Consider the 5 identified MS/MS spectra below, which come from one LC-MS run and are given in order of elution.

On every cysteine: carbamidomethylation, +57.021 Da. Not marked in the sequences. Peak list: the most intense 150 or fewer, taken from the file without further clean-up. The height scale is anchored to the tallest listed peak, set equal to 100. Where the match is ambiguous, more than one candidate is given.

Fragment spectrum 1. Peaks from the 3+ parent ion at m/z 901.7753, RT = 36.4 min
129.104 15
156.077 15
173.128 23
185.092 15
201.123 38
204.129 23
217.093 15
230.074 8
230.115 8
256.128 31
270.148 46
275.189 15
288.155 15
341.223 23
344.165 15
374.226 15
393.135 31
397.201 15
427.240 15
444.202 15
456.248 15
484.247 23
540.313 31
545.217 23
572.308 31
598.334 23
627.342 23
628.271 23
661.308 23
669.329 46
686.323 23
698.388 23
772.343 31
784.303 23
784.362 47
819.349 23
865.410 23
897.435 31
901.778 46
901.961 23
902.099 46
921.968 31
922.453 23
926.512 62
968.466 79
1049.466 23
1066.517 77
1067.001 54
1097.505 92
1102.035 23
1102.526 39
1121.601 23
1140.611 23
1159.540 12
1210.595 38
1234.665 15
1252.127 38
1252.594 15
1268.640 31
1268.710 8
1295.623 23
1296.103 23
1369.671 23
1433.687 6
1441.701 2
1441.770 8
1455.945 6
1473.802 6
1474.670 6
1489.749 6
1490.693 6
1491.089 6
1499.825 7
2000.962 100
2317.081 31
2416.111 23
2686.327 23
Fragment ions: 926.512 (y_9) | 1140.611 (y_11 +DV) | 1268.640 (y_13 +GA) | 865.410 (y_17(2+)) | 921.968 (y_18(2+) +L) | 2000.962 (y_20 +SA) | 1066.517 (y_21(2+) +M) | 1102.035 (y_22(2+) +A) | 2317.081 (y_23 +N) | 2416.111 (y_24 +V) | 1252.127 (y_25(2+) +S) | 1295.623 (y_26(2+) +S) | 201.123 (b_2 +IS) | 288.155 (b_3 +S) | 572.308 (b_6 +VNA) | 129.104 (y_1-H2O) | 270.148 (b_3-H2O) | 484.247 (b_5-NH3) | 686.323 (b_7-NH3) | 1474.670 (b_15-H2O) | 173.128 (a_2) | 901.778 (p(3+)) | 230.115 (int. ATG)
Candidate peptides:
1. ISSVNAMSALCEATGADVSQVSHAIGK (prob. 90%)
Bond coverage: 12 of 26

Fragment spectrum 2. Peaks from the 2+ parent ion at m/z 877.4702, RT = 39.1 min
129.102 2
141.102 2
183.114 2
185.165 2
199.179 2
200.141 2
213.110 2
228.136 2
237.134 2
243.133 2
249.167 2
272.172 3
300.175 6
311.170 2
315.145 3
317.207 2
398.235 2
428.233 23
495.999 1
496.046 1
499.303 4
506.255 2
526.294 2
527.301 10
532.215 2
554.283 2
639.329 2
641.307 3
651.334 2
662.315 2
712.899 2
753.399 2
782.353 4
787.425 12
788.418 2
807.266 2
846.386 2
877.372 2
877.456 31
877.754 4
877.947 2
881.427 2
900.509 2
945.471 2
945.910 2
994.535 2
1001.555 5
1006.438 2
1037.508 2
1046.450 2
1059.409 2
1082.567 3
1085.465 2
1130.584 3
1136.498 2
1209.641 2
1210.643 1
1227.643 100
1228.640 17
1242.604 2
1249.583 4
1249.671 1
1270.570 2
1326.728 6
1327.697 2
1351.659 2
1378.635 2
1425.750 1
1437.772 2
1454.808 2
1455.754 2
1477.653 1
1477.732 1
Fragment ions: 787.425 (y_7) | 900.509 (y_8 +L) | 1001.555 (y_9 +T) | 1130.584 (y_10 +E) | 1227.643 (y_11 +P) | 1326.728 (y_12 +V) | 300.175 (b_2 +LW) | 428.233 (b_3 +Q) | 527.301 (b_4 +V) | 753.399 (b_6 +PE) | 129.102 (y_1-H2O) | 1209.641 (y_11-H2O) | 1437.772 (y_13-NH3) | 272.172 (a_2) | 499.303 (a_4) | 200.141 (int. QV-CO) | 228.136 (int. QV) | 315.145 (int. WQ) | 554.283 (int. PDEVL) | 1210.643 (y_11-H2O M+1) | 1228.640 (y_11 M+1)
Candidate peptides:
1. LWQVPETLPDEVLSK (prob. 99%)
Bond coverage: 7 of 14

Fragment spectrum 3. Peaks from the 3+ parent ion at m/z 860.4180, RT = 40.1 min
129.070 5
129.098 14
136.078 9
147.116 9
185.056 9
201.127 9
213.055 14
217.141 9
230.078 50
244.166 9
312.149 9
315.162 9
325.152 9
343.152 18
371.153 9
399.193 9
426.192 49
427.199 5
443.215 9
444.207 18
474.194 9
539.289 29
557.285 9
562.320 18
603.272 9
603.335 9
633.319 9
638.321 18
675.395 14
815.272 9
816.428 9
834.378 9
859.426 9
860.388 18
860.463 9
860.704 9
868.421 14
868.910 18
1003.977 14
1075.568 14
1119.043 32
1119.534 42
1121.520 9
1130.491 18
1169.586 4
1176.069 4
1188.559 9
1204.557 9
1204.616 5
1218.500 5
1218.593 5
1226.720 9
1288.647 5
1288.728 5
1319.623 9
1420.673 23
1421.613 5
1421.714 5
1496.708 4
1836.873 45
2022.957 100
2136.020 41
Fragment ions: 562.320 (y_5) | 675.395 (y_6 +I) | 1075.568 (y_10) | 1204.616 (y_11 +E) | 1319.623 (y_12 +D) | 1420.673 (y_13 +T) | 868.421 (y_16(2+) +SDI) | 1836.873 (y_17 +T) | 2022.957 (y_18 +W) | 2136.020 (y_19 +L) | 1119.043 (y_20(2+) +T) | 230.078 (b_2 +DN) | 444.207 (b_4 +LT) | 557.285 (b_5 +L) | 325.152 (b_3-H2O) | 426.192 (b_4-H2O) | 539.289 (b_5-H2O) | 315.162 (a_3) | 427.199 (b_4-H2O M+1)
Candidate peptides:
1. DNLTLWTSDITDEGVDEIKEASK (prob. 99%)
Bond coverage: 12 of 22

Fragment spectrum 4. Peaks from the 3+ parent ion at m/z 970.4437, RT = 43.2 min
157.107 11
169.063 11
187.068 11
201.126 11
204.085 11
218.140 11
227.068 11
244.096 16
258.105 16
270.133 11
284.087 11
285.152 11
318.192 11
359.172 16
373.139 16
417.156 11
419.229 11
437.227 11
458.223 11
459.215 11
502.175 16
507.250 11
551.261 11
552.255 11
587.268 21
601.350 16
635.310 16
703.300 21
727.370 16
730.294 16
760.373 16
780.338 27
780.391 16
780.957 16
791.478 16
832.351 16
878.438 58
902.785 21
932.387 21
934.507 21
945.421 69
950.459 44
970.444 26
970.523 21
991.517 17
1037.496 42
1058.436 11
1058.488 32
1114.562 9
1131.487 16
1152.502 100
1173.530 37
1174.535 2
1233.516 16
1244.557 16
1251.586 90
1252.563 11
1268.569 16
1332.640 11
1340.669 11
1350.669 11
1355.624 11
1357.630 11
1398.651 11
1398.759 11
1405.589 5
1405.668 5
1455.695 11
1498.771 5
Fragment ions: 635.310 (y_5) | 950.459 (y_8 +VDT) | 1037.496 (y_9 +S) | 1152.502 (y_10 +D) | 1251.586 (y_11 +V) | 1350.669 (y_12 +V) | 703.300 (b_5) | 945.421 (b_7 +EI) | 1058.488 (b_8 +I) | 1173.530 (b_9 +D) | 587.268 (b_9(2+)) | 1244.557 (b_10 +A) | 780.338 (b_13(2+) +ADE) | 1332.640 (y_12-H2O) | 970.444 (p(3+)) | 373.139 (int. DAAD) | 1174.535 (b_9 M+1)
Candidate peptides:
1. ICHYEEIIDAADEVVDSVDTDELMK (prob. 90%)
Bond coverage: 11 of 24

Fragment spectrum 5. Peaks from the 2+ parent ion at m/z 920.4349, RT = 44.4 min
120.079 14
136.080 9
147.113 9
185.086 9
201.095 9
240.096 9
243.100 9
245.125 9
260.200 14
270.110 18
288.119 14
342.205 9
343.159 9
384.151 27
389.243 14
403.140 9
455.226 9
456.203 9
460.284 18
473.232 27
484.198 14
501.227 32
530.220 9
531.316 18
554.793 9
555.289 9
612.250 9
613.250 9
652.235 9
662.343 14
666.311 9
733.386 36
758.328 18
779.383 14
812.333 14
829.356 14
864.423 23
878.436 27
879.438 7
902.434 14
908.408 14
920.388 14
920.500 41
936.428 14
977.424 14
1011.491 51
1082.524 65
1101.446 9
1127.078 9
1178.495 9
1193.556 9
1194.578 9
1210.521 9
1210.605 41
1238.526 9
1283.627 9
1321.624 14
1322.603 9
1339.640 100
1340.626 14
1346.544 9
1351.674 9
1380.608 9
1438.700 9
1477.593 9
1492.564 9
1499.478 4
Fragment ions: 147.113 (y_1 +K) | 260.200 (y_2 +I) | 389.243 (y_3 +E) | 460.284 (y_4 +A) | 531.316 (y_5 +A) | 662.343 (y_6 +M) | 733.386 (y_7 +A) | 864.423 (y_8 +M) | 1011.491 (y_9 +F) | 1082.524 (y_10 +A) | 1210.605 (y_11 +Q) | 1339.640 (y_12 +E) | 1438.700 (y_13 +V) | 288.119 (b_3 +DAT) | 501.227 (b_5 +NV) | 758.328 (b_7 +EQ) | 829.356 (b_8 +A) | 1178.495 (b_11 +FMA) | 1380.608 (b_13 +MA) | 1193.556 (y_11-NH3) | 1321.624 (y_12-H2O) | 1322.603 (y_12-NH3) | 270.110 (b_3-H2O) | 384.151 (b_4-H2O) | 484.198 (b_5-NH3) | 612.250 (b_6-H2O) | 613.250 (b_6-NH3) | 812.333 (b_8-NH3) | 473.232 (a_5) | 343.159 (int. NVE) | 120.079 (Imm-F)
Candidate peptides:
1. DATNVEQAFMAMAAEIK (prob. 99%)
Bond coverage: 14 of 16

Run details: The sample analysed here came from Actinidia chinensis. EVs pelleted by ultracentrifugation (100000 g) from germination medium, lysed in RIPA, S-trap trypsin digestion, RP-HPLC (C18 microflow) on TripleTOF 6600+, data-dependent acquisition (Top 30). Recorded for this sample: material: extracellular vesicles from pollen; treatment: germinated pollen; medium: germination medium (10% sucrose, boric acid, calcium nitrate). Proteins were digested with trypsin. Mass spectrometer used: TripleTOF 6600.